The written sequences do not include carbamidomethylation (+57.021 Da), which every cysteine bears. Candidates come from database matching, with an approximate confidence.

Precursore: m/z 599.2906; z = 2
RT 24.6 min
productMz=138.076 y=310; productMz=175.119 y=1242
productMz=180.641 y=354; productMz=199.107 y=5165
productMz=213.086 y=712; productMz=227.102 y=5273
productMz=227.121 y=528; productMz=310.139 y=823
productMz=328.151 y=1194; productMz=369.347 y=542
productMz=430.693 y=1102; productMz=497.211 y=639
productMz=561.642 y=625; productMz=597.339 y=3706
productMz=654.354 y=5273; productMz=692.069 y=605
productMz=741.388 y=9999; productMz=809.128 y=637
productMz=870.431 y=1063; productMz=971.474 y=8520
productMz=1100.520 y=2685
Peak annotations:
m/z 175.119: y1 +R
m/z 597.339: y5
m/z 654.354: y6 +G
m/z 741.388: y7 +S
m/z 870.431: y8 +E
m/z 971.474: y9 +T
m/z 1100.520: y10 +E
m/z 227.102: b2 +PE
m/z 328.151: b3 +T
m/z 310.139: b3-H2O
m/z 199.107: a2
Possible peptides:
  PETESGPPVER - 99%
Precursor mass error: -0.6 ppm
Bond coverage: 7 of 10
Protein's organism: Homo sapiens

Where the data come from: Sample from Homo sapiens. Ion dissociation was performed by HCD.